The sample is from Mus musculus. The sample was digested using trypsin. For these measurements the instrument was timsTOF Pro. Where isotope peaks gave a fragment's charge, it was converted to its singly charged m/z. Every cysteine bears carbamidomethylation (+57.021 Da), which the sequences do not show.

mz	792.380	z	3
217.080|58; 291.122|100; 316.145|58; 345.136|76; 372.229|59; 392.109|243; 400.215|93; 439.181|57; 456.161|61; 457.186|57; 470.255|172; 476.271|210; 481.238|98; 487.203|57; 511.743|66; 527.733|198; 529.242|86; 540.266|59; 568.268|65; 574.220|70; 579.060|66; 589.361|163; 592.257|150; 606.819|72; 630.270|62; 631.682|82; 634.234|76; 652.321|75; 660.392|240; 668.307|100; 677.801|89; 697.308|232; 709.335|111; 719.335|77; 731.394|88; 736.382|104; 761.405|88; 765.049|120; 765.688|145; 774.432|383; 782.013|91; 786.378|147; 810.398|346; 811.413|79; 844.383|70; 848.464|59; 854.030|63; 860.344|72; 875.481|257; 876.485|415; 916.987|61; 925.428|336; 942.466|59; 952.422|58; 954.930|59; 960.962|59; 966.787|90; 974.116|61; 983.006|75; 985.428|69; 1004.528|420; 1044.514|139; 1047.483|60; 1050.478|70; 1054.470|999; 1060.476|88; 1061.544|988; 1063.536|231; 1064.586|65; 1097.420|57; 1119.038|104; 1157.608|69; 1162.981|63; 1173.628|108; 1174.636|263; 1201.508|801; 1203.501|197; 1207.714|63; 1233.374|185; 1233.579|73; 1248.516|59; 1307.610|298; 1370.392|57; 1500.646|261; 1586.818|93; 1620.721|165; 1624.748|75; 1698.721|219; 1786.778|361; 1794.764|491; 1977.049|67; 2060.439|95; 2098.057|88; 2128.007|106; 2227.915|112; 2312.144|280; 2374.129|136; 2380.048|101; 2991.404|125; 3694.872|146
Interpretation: SEITHELDEM(ox)IGETNALTDIK
Match confidence: confident, 99%
Close rivals: none close
Formula: C99H163N25O40S | Calculated mass: 2374.1210 Da | Backbone bonds with an ion: 14 of 20 | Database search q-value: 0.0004 | Protein match: Tektin-3 (Tekt3, Q6X6Z7) | Residues: 158-178 | Taxon: Mus musculus | Order not fixed by the main ion series: S1-E2, I3-H5, T18-K21
Assignments:
ion	m/z
b2	217.08
int DEM(ox)	392.11
y4	476.27
int EITH	481.24
int ELDE	487.20
b9++	527.73
b5	568.27
y5	589.36
b10-H2O++	592.26
y12-H2O++	652.32
y6	660.39
b6	697.31
y7	774.43
prec-H2O+++	786.38
b7	810.40
y8	875.48
b8	925.43
y9	1004.53
y10-NH3	1044.51
b9	1054.47
y10	1061.54
y11-NH3	1157.61
y11	1174.64
b10	1201.51
b12-CH4SO	1307.61
b13	1500.65
b15-NH3	1698.72
b16	1786.78